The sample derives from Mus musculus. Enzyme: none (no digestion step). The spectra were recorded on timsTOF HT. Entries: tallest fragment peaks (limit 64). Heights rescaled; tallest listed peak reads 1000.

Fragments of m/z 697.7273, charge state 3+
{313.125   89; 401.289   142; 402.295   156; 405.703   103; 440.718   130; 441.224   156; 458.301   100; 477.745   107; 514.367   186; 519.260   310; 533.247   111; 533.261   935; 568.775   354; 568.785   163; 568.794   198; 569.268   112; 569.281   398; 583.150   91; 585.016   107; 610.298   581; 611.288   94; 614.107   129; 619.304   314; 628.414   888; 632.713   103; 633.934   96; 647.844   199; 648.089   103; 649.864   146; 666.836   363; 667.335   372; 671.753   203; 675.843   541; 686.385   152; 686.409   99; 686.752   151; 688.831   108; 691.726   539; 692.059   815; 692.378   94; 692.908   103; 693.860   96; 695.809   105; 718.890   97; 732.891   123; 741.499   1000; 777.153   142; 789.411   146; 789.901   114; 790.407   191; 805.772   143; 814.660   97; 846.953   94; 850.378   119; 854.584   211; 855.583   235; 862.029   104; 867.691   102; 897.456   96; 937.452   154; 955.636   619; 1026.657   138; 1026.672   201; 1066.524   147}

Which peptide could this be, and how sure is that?
ATLRHDADGQATLLNLLLR
Probability: 99%

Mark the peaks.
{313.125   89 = none; 401.289   142 = y3; 402.295   156 = none; 405.703   103 = none; 440.718   130 = b8 2+; 441.224   156 = none; 458.301   100 = none; 477.745   107 = none; 514.367   186 = y4; 519.260   310 = none; 533.247   111 = none; 533.261   935 = b10 2+; 568.775   354 = b11 2+; 568.785   163 = none; 568.794   198 = none; 569.268   112 = none; 569.281   398 = none; 583.150   91 = none; 585.016   107 = none; 610.298   581 = b12-H2O 2+; 611.288   94 = none; 614.107   129 = none; 619.304   314 = b12 2+; 628.414   888 = y5; 632.713   103 = none; 633.934   96 = none; 647.844   199 = none; 648.089   103 = none; 649.864   146 = none; 666.836   363 = b13-H2O 2+; 667.335   372 = b13-NH3 2+; 671.753   203 = none; 675.843   541 = b13 2+; 686.385   152 = none; 686.409   99 = none; 686.752   151 = none; 688.831   108 = none; 691.726   539 = precursor-H2O 3+; 692.059   815 = precursor-NH3 3+; 692.378   94 = none; 692.908   103 = none; 693.860   96 = none; 695.809   105 = none; 718.890   97 = none; 732.891   123 = none; 741.499   1000 = y6; 777.153   142 = none; 789.411   146 = b15 2+; 789.901   114 = none; 790.407   191 = none; 805.772   143 = none; 814.660   97 = none; 846.953   94 = none; 850.378   119 = none; 854.584   211 = y7; 855.583   235 = none; 862.029   104 = none; 867.691   102 = none; 897.456   96 = none; 937.452   154 = b9; 955.636   619 = y8; 1026.657   138 = none; 1026.672   201 = y9; 1066.524   147 = none}

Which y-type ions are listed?
y3, y4, y5, y6, y7, y8 and y9.

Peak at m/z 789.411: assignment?
At m/z 789.411: b15 2+, corresponding to the first 15 residues (ATLRHDADGQATLLN), charge 2+.

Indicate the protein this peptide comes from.
26S proteasome non-ATPase regulatory subunit 3 (Psmd3, P14685), residues 234 to 252.

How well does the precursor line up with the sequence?
Calc. m/z 697.7272, error +0.2 ppm.